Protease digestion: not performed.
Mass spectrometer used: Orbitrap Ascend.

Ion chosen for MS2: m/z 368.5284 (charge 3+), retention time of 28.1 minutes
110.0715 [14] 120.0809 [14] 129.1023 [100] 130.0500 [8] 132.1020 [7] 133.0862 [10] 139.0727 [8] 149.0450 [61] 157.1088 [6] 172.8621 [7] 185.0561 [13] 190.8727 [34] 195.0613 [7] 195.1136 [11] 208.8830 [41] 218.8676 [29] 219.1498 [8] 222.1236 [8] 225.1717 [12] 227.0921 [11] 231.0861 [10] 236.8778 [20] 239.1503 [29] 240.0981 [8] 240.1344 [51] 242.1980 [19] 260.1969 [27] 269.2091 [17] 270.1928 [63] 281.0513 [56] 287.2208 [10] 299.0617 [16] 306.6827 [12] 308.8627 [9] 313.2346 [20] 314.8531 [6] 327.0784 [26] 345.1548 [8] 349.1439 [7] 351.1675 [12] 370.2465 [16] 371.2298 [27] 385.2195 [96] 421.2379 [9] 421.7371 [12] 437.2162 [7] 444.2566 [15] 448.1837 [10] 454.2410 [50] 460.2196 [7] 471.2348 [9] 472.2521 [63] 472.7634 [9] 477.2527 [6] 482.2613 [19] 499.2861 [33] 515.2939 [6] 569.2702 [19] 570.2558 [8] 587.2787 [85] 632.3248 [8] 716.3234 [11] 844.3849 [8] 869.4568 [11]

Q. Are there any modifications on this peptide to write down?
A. No, none.

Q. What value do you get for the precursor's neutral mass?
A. Multiplying (m/z − 1.00728) by 3 gives a neutral mass of 1102.563 Da.

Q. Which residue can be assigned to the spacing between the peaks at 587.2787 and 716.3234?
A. The distance between the peaks is 129.0447, which fits the residue mass of glutamate (E), 129.0426.

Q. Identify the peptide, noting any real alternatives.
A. RLDSDEQKI
Probability: 99%
Close rivals: none

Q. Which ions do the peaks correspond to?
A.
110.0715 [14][n/a] 120.0809 [14][n/a] 129.1023 [100][n/a] 130.0500 [8][n/a] 132.1020 [7][y1] 133.0862 [10][n/a] 139.0727 [8][n/a] 149.0450 [61][n/a] 157.1088 [6][n/a] 172.8621 [7][n/a] 185.0561 [13][n/a] 190.8727 [34][n/a] 195.0613 [7][n/a] 195.1136 [11][n/a] 208.8830 [41][n/a] 218.8676 [29][n/a] 219.1498 [8][n/a] 222.1236 [8][n/a] 225.1717 [12][n/a] 227.0921 [11][n/a] 231.0861 [10][n/a] 236.8778 [20][n/a] 239.1503 [29][n/a] 240.0981 [8][n/a] 240.1344 [51][n/a] 242.1980 [19][a2] 260.1969 [27][y2] 269.2091 [17][n/a] 270.1928 [63][b2] 281.0513 [56][n/a] 287.2208 [10][n/a] 299.0617 [16][n/a] 306.6827 [12][n/a] 308.8627 [9][n/a] 313.2346 [20][n/a] 314.8531 [6][n/a] 327.0784 [26][n/a] 345.1548 [8][n/a] 349.1439 [7][n/a] 351.1675 [12][n/a] 370.2465 [16][y3-H2O] 371.2298 [27][y3-NH3] 385.2195 [96][b3] 421.2379 [9][n/a] 421.7371 [12][n/a] 437.2162 [7][n/a] 444.2566 [15][a4] 448.1837 [10][n/a] 454.2410 [50][b4-H2O] 460.2196 [7][n/a] 471.2348 [9][n/a] 472.2521 [63][b4] 472.7634 [9][n/a] 477.2527 [6][n/a] 482.2613 [19][n/a] 499.2861 [33][y4-H2O] 515.2939 [6][n/a] 569.2702 [19][b5-H2O] 570.2558 [8][b5-NH3] 587.2787 [85][b5] 632.3248 [8][y5] 716.3234 [11][b6] 844.3849 [8][b7] 869.4568 [11][n/a]